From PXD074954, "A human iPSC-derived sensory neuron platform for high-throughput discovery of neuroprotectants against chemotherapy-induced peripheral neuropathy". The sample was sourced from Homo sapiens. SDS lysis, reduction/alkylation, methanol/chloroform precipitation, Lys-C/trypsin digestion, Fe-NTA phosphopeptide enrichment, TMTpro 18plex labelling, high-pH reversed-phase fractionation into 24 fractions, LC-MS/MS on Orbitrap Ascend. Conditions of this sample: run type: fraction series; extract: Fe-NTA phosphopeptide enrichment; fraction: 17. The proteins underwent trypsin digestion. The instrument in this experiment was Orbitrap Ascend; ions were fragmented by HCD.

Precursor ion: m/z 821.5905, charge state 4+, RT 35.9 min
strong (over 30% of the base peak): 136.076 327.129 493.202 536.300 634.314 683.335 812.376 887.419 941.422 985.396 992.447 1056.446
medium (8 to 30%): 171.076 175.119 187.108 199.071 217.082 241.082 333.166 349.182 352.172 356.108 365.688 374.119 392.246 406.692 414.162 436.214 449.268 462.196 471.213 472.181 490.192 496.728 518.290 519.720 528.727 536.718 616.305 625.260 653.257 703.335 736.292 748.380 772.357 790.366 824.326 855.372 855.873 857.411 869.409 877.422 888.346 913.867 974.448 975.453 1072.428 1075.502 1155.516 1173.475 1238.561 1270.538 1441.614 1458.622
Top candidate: [TMTpro]-SGSM[Oxidation]EEDVDTSPGGDYYTSPSS[Phospho]PTSSSR [0.98]
Modifications: a TMTpro tag on the N-terminus, oxidation on M4 and phosphorylation on S22; Molecular formula: C124[13C]7H201N32[15N]2O60PS; Calculated monoisotopic mass: 3282.3356 Da; Mass error: -0.8 ppm; Backbone bonds with an ion: 18 of 27; Protein's organism: Homo sapiens; Neutral mass: 3282.333 Da; Order taken from the database: T10-S11, P12-Y17, S21-S22, P23-T24
Explained peaks: y1+ 175.119, y3+ 349.182, y4+ 436.214, y6+ 634.314, y8+ 888.346, y9+ 985.396, y9++ 493.202, y10+ 1072.428, y10++ 536.718, y11+ 1173.475, b1+ 392.246, b2+ 449.268, b3+ 536.300, b4+ 683.335, b5+ 812.376, b6+ 941.422, b7+ 1056.446, b8+ 1155.516, b9+ 1270.538, b11+ 1458.622, y6-H2O+ 616.305, y7-H3PO4+ 703.335, y7-H3PO4++ 352.172, y8-H3PO4+ 790.366, y9-H3PO4+ 887.419, y10-H3PO4+ 974.448, y11-H3PO4+ 1075.502, y12-H3PO4+ 1238.561, b3-H2O+ 518.290, b5-CH4SO+ 748.380, b6-CH4SO+ 877.422, b7-CH4SO+ 992.447, int. DT-H2O 199.071, int. DT 217.082, int. PGGD 327.129, int. EED-H2O 356.108, int. EED 374.119, int. PGGDY 490.192, int. PGGDYY 653.257, immonium Y 136.076